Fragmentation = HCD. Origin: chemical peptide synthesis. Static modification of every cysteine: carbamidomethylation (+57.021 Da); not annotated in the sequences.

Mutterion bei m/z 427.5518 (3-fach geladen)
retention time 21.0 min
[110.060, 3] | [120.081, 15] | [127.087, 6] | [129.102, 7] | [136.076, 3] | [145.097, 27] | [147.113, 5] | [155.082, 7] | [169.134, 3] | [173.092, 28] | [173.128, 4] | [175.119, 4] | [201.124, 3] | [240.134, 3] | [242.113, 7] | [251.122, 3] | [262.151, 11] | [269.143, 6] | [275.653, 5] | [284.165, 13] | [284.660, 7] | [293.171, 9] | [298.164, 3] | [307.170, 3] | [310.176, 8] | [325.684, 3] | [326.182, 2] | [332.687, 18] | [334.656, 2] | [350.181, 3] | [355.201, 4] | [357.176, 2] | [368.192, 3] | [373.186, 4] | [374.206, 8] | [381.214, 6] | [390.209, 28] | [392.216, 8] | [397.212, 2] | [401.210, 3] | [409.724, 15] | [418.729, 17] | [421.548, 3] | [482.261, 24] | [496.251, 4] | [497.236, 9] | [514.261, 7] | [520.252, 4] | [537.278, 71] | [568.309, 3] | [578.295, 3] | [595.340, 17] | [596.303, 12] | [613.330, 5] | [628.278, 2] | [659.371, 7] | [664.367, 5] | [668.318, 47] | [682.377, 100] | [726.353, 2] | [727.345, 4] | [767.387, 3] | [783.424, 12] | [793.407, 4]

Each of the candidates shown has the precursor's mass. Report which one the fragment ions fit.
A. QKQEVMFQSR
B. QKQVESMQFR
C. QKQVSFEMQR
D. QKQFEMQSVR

A - QKQEVMFQSR.

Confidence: 0.99
Fragment assignments: {"120.081": "b2-H2O++", "175.119": "y1+", "240.134": "b2-NH3+", "262.151": "y2+", "269.143": "y4++", "298.164": "b5-H2O++", "307.170": "b5++", "357.176": "internal-QEV", "368.192": "b3-NH3+", "373.186": "y3-NH3+", "390.209": "y3+", "421.548": "precursor-H2O+++", "496.251": "b4-H2O+", "497.236": "b4-NH3+", "514.261": "b4+", "520.252": "y4-NH3+", "537.278": "y4+", "596.303": "b5-NH3+", "613.330": "b5+", "668.318": "y5+", "726.353": "b6-H2O+", "727.345": "b6-NH3+", "767.387": "y6+"}